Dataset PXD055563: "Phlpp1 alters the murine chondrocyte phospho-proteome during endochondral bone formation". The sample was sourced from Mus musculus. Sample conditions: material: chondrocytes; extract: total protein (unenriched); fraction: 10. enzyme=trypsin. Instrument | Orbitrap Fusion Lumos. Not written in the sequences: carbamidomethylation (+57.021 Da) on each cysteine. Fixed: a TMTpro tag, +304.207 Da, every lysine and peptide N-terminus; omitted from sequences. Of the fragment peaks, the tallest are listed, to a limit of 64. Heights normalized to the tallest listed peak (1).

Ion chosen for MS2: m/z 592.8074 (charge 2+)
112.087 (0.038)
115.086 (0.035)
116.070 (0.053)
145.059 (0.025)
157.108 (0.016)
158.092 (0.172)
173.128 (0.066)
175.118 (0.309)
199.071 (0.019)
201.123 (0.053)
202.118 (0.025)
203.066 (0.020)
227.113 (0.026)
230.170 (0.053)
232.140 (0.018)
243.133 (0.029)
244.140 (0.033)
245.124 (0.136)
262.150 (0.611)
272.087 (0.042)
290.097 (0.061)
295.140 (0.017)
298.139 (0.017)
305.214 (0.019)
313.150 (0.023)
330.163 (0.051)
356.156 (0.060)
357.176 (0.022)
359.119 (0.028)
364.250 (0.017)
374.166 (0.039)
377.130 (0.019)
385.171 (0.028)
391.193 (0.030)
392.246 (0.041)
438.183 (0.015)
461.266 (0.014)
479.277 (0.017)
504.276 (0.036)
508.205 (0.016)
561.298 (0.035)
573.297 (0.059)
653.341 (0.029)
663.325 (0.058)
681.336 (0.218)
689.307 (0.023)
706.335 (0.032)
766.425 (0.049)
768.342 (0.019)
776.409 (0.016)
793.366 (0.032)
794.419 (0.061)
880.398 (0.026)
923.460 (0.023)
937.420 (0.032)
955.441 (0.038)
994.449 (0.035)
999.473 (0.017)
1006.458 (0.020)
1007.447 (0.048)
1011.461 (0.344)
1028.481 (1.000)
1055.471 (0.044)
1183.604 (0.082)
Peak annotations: 262.150 -> y2, 175.118 -> y1, 681.336 -> b4, 158.092 -> y1-NH3, 245.124 -> y2-NH3, 173.128 -> internal SL-CO, 794.419 -> b5, 290.097 -> internal SDS, 573.297 -> y5-H2O, 663.325 -> b4-H2O, 201.123 -> internal SL, 330.163 -> internal SLE, 766.425 -> a5, 272.087 -> internal SDS-H2O, 392.246 -> b1, 374.166 -> y3-NH3, 112.087 -> immonium R-NH3, 504.276 -> y4, 244.140 -> y2-H2O, 793.366 -> y7, 706.335 -> y6, 391.193 -> y3, 243.133 -> internal LE, 653.341 -> a4, 689.307 -> y6-NH3, 923.460 -> b6, 203.066 -> internal SD, 305.214 -> whole tag, 479.277 -> b2, 364.250 -> a1, 776.409 -> b5-H2O, 157.108 -> y1-H2O, 461.266 -> b2-H2O
Peptide candidates:
1) SSDSLESR (99%)
Modified residues: only the fixed ones
Molecular formula: C41[13C]7H82N12[15N]2O20
Explained intensity: 52%
Bonds covered: 6 of 7
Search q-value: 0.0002
Protein's organism: Mus musculus